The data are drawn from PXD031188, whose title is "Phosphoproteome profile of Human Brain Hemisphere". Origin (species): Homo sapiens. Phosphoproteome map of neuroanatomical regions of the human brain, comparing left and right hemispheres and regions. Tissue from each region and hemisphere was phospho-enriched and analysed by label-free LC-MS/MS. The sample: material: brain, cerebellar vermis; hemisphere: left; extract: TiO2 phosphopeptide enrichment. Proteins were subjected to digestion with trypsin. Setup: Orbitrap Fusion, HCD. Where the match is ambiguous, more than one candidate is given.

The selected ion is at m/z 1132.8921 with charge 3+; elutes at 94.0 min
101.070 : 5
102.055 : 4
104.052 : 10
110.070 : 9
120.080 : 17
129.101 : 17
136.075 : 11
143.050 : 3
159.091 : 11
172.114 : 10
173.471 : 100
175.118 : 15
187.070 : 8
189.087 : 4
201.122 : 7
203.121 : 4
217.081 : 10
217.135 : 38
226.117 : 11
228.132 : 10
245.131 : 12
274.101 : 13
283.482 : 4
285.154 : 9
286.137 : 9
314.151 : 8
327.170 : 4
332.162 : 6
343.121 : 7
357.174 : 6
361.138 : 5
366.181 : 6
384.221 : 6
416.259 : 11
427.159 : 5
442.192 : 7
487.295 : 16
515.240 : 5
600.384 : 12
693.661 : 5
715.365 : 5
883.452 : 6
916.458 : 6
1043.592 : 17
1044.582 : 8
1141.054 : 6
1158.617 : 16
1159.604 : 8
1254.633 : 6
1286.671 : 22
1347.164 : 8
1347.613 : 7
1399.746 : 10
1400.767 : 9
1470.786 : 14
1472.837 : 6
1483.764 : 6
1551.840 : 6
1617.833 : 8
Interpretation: MLSEGSVGEVQWEAEFFALQDSNNKLAGALR
Confidence: very likely
Competing matches: nothing close
Modified residues: none; Calculated monoisotopic mass: 3395.6456 Da; Share of listed intensity explained: 45%; Bonds covered: 12 of 30; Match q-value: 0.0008; Protein's organism: Homo sapiens; Observed mass: 3395.654 Da; Order not fixed by the main ion series: M1-L2, E4-V7, G8-F17, S22-K25, G28-L30
Peak annotations: 217.135 [a2] | 1286.671 [y12] | 120.080 [imm(F)] | 1043.592 [y10] | 487.295 [y5] | 1158.617 [y11] | 175.118 [y1] | 1470.786 [y14] | 274.101 [SEG internal] | 245.131 [b2] | 600.384 [y6] | 416.259 [y4] | 159.091 [imm(W)] | 104.052 [imm(M)] | 1399.746 [y13] | 286.137 [VGE internal] | 1347.164 [y24++] | 314.151 [b3-H2O] | 357.174 [EVQ internal] | 366.181 [FFA internal] | 332.162 [b3] | 101.070 [imm(Q)] | 102.055 [imm(E)]